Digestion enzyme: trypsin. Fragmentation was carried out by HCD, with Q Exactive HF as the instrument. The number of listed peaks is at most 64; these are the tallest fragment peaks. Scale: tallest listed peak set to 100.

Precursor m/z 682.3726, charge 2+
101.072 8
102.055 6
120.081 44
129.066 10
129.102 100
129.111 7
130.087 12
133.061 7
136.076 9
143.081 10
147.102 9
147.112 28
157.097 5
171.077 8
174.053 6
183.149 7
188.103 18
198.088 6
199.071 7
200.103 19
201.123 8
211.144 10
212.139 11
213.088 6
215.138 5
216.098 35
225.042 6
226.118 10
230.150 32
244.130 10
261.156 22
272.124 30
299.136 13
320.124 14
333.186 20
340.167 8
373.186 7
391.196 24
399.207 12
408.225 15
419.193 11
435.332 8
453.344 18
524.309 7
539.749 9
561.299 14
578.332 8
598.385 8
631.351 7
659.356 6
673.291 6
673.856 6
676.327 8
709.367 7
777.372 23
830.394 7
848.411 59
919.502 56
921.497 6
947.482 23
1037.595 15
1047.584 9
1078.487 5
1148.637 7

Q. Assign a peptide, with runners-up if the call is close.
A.
* NTTKPLMGIFNK (prob. 0.99)

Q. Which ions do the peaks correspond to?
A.
* 120.081 = imm. F
* 129.102 = y1-H2O
* 130.087 = y1-NH3
* 147.112 = y1
* 188.103 = a2
* 198.088 = b2-H2O
* 199.071 = b2-NH3
* 216.098 = b2
* 244.130 = y2-NH3
* 261.156 = y2
* 299.136 = b3-H2O
* 391.196 = y3-NH3
* 399.207 = internal PLMG
* 408.225 = y3
* 524.309 = y9++
* 561.299 = y5-NH3
* 578.332 = y5
* 659.356 = internal PLMGIF
* 673.856 = p-NH3++
* 709.367 = y6
* 919.502 = y8
* 1047.584 = y9
* 1148.637 = y10

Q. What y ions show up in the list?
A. y1, y2, y3, y5, y6, y8, y9 and y10.

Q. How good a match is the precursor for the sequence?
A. Taking 682.3738 as the calculated m/z, the error equals -1.7 ppm.

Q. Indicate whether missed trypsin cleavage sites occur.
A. None present.

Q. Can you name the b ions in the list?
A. b2.